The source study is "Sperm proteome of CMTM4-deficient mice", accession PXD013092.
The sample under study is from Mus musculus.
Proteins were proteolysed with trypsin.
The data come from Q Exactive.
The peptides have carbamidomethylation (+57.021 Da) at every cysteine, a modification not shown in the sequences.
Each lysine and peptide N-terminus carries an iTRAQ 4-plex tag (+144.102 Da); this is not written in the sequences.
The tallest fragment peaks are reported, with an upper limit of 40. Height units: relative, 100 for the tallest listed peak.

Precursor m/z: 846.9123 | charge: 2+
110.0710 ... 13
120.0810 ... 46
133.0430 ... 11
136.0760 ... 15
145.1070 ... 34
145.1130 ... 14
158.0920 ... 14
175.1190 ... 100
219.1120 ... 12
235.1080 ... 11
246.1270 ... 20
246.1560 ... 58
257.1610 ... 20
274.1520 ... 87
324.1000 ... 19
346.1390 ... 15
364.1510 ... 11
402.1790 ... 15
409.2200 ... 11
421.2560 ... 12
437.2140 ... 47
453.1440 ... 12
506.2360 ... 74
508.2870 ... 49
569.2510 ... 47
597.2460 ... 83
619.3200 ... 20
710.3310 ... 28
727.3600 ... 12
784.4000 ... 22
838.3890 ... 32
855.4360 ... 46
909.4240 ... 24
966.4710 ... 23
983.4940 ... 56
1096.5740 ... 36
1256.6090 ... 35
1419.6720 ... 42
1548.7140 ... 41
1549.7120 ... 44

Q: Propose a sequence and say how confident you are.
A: EYCIQAFESFVR (0.99)

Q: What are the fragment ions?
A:
  120.0810 F immonium
  133.0430 C(cam) immonium
  136.0760 Y immonium
  158.0920 y1-17
  175.1190 y1
  219.1120 AF internal
  235.1080 SF internal
  246.1560 a1
  257.1610 y2-17
  274.1520 b1
  324.1000 YC internal
  346.1390 FES-18 internal
  364.1510 FES internal
  402.1790 CIQ internal
  409.2200 a2
  421.2560 y3
  437.2140 b2
  508.2870 y4
  569.2510 a3
  597.2460 b3
  619.3200 y5-18
  710.3310 b4
  784.4000 y6
  838.3890 b5
  855.4360 y7
  909.4240 b6
  966.4710 y8-17
  983.4940 y8
  1096.5740 y9
  1256.6090 y10
  1419.6720 y11

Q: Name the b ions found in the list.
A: b1, b2, b3, b4, b5 and b6.

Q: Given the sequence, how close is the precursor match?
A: Against the calculated m/z of 846.9122, the error is +0.1 ppm.